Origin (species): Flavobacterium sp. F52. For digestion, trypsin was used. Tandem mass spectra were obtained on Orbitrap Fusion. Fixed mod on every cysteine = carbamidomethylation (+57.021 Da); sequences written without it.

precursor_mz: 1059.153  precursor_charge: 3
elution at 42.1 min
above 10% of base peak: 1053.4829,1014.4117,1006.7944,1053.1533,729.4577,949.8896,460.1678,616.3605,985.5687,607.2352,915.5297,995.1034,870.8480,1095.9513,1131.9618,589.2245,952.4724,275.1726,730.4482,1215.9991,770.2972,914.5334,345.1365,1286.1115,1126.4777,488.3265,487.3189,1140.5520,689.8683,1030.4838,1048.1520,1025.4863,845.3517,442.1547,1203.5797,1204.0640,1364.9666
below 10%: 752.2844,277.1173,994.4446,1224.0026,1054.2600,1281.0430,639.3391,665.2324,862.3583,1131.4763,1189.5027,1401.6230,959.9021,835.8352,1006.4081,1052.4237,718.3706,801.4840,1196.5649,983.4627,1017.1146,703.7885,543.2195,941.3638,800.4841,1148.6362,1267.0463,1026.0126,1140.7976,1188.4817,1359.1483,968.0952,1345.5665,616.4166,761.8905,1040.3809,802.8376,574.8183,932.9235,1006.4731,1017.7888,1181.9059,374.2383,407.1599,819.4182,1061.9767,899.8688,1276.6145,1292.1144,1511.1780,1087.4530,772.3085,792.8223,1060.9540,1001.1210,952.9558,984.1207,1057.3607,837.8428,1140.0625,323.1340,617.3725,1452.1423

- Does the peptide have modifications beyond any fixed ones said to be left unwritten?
  No, none.

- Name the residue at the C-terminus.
  K, that is, lysine.

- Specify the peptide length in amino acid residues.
  The peptide is 28 residues long.

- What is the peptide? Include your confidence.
  * SAADDFYQDIFHENSGTEYANAIELVQK (confidence 0.99)

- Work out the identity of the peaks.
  {"y2": 275.17, "b4": 345.14, "y3": 374.24, "b5-18": 442.15, "b5": 460.17, "y4": 487.32, "y10^2": 574.82, "b6-18": 589.22, "b6": 607.24, "y5": 616.36, "y11^2": 639.34, "y12^2": 689.87, "y13^2": 718.37, "y6": 729.46, "b7-18": 752.28, "y14^2": 761.89, "b7": 770.30, "y7": 800.48, "b15-17^2": 862.36, "b15^2": 870.85, "y8": 914.53, "b17-17^2": 941.36, "b17^2": 949.89, "y9": 985.57, "b18^2": 1014.41, "y18^2": 1025.49, "precursor-18^3": 1053.15, "precursor-17^3": 1053.48, "b19-17^2": 1087.45, "b19^2": 1095.95, "b10": 1126.48, "b20^2": 1131.48, "y10": 1148.64, "b21^2": 1188.48, "y21^2": 1203.58, "b22^2": 1224.00, "y22-17^2": 1276.61, "b25^2": 1401.62}

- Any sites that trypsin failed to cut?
  No.